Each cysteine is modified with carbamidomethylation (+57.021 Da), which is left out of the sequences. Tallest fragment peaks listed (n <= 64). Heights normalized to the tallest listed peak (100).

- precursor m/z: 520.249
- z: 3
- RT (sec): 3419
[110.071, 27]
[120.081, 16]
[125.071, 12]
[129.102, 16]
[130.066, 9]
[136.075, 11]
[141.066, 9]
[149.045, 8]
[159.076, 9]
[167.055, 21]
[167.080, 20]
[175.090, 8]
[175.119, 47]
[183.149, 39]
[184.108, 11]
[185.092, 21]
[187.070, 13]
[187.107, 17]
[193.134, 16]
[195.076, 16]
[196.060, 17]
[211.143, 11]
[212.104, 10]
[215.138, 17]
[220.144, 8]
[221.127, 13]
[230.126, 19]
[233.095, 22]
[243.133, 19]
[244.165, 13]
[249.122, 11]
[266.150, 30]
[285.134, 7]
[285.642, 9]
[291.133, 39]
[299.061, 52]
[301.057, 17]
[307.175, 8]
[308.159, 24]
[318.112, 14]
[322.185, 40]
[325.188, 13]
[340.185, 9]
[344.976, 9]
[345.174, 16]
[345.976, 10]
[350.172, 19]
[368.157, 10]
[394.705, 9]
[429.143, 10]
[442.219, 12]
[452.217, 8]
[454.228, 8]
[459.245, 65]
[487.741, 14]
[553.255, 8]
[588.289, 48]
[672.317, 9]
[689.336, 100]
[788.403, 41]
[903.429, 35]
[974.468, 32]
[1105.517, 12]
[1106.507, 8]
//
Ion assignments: 110.071 (immonium H), 120.081 (immonium F), 159.076 (int. AD-CO), 175.119 (y1), 183.149 (int. PI-CO), 184.108 (a2), 187.070 (int. AD), 195.076 (b2-NH3), 211.143 (int. PI), 212.104 (b2), 215.138 (int. IE-CO), 230.126 (y3^2), 243.133 (int. IE), 285.134 (int. HF), 285.642 (y4-H2O^2), 307.175 (b3-H2O), 308.159 (b3-NH3), 318.112 (int. MAD), 322.185 (y2), 325.188 (b3), 340.185 (int. PIE), 345.174 (y5^2), 368.157 (int. TEH), 394.705 (y6^2), 442.219 (y3-NH3), 452.217 (y7^2), 454.228 (b4), 459.245 (y3), 487.741 (y8^2), 553.255 (y9^2), 588.289 (y4), 672.317 (y5-NH3), 689.336 (y5), 788.403 (y6), 903.429 (y7), 974.468 (y8), 1105.517 (y9)
Candidate sequences:
1) NPIEMADVTEHFR, 0.99
Formula: C67H103N19O22S | Monoisotopic mass: 1557.7246 Da | Matched intensity: 64% | Bond coverage: 11 of 12 | Protein: Aspartate--tRNA(Asp/Asn) ligase (aspS, A0A1I7NQC1) | Precursor neutral mass: 1557.725 Da | Order not fixed by the main ion series: N1-P2

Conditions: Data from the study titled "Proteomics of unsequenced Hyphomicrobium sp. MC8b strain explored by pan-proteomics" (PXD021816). This one is from Hyphomicrobium sp. MC8b. Experimental condition: strain: MC8b; material: cells; medium: mineral minimal medium; time: exponential phase; genome: PRJEB40967. Digest: trypsin. Which instrument? Q Exactive HF.